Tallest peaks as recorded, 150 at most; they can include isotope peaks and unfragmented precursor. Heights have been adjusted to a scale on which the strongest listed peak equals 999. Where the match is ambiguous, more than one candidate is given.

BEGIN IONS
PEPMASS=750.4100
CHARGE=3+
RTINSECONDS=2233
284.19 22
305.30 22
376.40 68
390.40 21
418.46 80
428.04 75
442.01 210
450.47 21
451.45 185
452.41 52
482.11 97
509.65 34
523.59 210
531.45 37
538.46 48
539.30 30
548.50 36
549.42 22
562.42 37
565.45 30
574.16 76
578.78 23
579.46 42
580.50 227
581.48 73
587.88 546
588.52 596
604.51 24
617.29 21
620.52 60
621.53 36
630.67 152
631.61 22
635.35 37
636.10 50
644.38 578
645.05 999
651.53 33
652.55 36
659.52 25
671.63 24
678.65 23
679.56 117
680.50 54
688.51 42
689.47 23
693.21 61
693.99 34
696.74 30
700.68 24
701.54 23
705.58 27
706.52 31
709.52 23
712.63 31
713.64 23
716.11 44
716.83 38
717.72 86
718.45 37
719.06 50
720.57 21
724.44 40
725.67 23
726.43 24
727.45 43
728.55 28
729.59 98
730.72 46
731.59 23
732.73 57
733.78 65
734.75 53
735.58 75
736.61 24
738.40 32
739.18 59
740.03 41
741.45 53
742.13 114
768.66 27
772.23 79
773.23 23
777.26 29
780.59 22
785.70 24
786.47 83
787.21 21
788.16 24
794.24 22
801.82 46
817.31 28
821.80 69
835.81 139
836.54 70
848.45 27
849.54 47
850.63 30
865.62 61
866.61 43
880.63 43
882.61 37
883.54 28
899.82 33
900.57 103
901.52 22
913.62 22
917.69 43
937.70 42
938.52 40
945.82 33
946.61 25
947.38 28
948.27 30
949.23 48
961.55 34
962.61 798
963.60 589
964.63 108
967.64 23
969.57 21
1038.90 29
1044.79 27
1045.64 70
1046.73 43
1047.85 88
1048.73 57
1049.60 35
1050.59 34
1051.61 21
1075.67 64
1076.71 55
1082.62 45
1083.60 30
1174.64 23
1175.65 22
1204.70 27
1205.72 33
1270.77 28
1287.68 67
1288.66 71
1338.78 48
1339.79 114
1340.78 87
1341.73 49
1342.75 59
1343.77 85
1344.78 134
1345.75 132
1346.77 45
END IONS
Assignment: (tmtpro)-APGSAGHYELPWVEK(tmtpro) [very strong, 99%]
Modifications: a TMTpro tag on the N-terminus and a TMTpro tag on K15
Elemental formula: C92[13C]14H159N21[15N]4O28
Calculated mass: 2248.2137 Da
Precursor mass error: -2.5 ppm
Share of listed intensity explained: 39%
Bonds covered: 10 of 14
Protein: Replication factor C subunit 2 (RFC2, P35250)
Taxon: Homo sapiens
Measured neutral mass: 2248.208 Da
Fragment ions: 451.45 (y1); 580.50 (y2); 679.56 (y3); 865.62 (y4); 962.61 (y5); 482.11 (y5^2+); 1075.67 (y6); 1204.70 (y7); 376.40 (b1); 688.51 (b5); 882.61 (b7); 442.01 (b7^2+); 1045.64 (b8); 523.59 (b8^2+); 1174.64 (b9); 587.88 (b9^2+); 1287.68 (b10); 644.38 (b10^2+); 835.81 (b13^2+); 452.41 (y1 isotope); 581.48 (y2 isotope); 680.50 (y3 isotope); 689.47 (b5 isotope); 866.61 (y4 isotope); 963.60 (y5 isotope); 1046.73 (b8 isotope); 1076.71 (y6 isotope)

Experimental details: Organism(s): Homo sapiens. Experimental condition: strain: HEK293T; material: cultured cells; extract: AHA-labelled newly synthesized proteins, streptavidin enrichment. Digested with trypsin. Instrument: Orbitrap Fusion Lumos (fragmentation by CID). Fragment masses are of low resolution, good to about 0.5 m/z.